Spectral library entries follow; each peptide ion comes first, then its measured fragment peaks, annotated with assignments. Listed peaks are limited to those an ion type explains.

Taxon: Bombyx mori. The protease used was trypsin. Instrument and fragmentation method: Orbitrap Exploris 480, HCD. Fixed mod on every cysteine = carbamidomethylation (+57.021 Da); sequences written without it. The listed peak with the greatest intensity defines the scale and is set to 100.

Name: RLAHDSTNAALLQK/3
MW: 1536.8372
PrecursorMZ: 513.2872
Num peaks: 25
239.648 41 b_4++
242.151 13 internal LQ
257.162 21 y_2-H2O
258.146 33 y_2-NH3
275.172 20 y_2
297.162 84 b_5++
331.673 21 b_6-H2O++
340.678 43 b_6++
341.231 35 b_3
382.197 20 b_7-H2O++
388.257 20 y_3
391.199 27 b_7++
439.218 18 b_8-H2O++
448.224 51 b_8++
474.737 11 b_9-H2O++
478.291 23 b_4
483.743 100 b_9++
501.342 14 y_4
510.255 10 b_10-H2O++
510.752 12 b_10-NH3++
519.260 77 b_10++
593.317 17 b_5
643.417 13 y_6
757.461 18 y_7
1037.514 16 b_10
Confidence: confident, 99%